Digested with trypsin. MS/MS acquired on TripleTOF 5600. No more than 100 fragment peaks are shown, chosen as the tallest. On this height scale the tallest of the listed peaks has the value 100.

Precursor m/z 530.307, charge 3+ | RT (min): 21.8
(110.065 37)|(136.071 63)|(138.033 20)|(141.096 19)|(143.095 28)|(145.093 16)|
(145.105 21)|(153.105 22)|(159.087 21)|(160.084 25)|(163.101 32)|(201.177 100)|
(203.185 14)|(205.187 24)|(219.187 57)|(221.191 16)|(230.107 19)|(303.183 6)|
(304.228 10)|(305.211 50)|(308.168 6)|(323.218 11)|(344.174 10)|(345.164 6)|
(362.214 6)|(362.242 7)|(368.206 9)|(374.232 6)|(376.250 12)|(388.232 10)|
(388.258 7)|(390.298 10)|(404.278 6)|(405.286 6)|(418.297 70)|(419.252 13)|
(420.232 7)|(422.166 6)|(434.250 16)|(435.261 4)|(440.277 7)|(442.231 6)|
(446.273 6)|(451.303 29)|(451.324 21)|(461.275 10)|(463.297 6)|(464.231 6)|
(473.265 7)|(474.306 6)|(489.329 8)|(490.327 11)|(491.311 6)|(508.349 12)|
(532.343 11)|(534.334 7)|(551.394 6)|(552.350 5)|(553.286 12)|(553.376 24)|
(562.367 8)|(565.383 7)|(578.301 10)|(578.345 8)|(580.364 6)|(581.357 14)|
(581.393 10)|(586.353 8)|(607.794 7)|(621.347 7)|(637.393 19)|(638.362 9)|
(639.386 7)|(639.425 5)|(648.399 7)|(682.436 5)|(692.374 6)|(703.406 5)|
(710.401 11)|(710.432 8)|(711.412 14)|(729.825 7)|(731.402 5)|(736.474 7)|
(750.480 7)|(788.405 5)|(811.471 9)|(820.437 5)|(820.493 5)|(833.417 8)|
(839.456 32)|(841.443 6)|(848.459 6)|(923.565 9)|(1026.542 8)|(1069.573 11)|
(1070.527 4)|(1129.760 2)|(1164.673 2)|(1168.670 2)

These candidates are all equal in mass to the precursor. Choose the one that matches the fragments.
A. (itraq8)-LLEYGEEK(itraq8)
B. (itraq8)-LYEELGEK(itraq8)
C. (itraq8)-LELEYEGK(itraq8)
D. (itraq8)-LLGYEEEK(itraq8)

B - (itraq8)-LYEELGEK(itraq8). Count the b and y ions that match: 3 for A, 8 for B, 4 for C and 3 for D.

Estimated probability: 0.99
Labelled peaks: 390.298 [a1] | 418.297 [b1] | 451.324 [y1] | 553.376 [a2] | 562.367 [y2-H2O] | 580.364 [y2] | 581.357 [b2] | 637.393 [y3] | 710.401 [b3] | 750.480 [y4] | 839.456 [b4]